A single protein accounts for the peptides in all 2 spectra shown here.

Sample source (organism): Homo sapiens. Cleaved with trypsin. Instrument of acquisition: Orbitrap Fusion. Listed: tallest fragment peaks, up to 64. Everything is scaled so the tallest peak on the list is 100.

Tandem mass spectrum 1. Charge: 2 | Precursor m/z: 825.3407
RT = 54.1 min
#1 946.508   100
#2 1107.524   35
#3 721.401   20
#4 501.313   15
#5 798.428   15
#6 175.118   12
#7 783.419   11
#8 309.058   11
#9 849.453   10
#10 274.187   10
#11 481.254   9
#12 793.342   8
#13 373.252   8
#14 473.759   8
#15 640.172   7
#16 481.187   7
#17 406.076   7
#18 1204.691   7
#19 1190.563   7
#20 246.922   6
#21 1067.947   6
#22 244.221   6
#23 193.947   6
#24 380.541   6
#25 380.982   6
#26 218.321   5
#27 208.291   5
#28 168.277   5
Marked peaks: y1 +R = 175.118 | y2 +V = 274.187 | y3 +V = 373.252 | y4 +Q = 501.313 | y6 +GY = 721.401 | y7 +Q = 849.453 | y8 +P = 946.508 | y8 2+ = 473.759 | y9 +C(+58.01) = 1107.524 | y10-CH4SO = 1190.563 | b5-CH4SO = 640.172 | precursor-CH4SO 2+ = 793.342 | int(C(+58.01)M(+15.99)) = 309.058
Sequence: FSC(+58.01)M(+15.99)C(+58.01)PQGYQVVR (99%)

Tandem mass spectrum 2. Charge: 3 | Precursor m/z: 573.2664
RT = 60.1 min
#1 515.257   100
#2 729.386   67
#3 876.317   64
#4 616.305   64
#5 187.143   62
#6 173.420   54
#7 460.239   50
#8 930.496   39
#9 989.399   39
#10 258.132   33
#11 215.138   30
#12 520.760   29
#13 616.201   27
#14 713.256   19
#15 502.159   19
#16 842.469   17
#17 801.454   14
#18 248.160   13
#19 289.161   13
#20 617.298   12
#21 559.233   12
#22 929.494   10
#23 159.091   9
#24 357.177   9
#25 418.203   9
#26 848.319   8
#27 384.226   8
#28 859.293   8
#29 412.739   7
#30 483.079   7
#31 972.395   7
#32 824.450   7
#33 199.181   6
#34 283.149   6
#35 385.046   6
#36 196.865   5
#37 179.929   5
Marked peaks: y2 +NR = 289.161 | y3 +E = 418.203 | y4 +P = 515.257 | y4 2+ = 258.132 | y5 +T = 616.305 | y6 +L = 729.386 | y7 +I = 842.469 | b5 = 616.201 | b6 +P = 713.256 | b7 +Y = 876.317 | b8 +I = 989.399 | y7-H2O 2+ = 412.739 | b7-NH3 = 859.293 | a7 = 848.319 | int(LT-CO) = 187.143 | int(LT) = 215.138 | int(PC(+58.01)QD) = 502.159
Sequence: NPC(+58.01)QDPYILTPENR (99%)

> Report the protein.
EGF-containing fibulin-like extracellular matrix protein 1 (EFEMP1, Q12805).

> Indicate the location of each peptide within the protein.
FSCMCPQGYQVVR (316-328), NPCQDPYILTPENR (363-376).

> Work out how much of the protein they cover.
5%, that is 27 of 493 residues.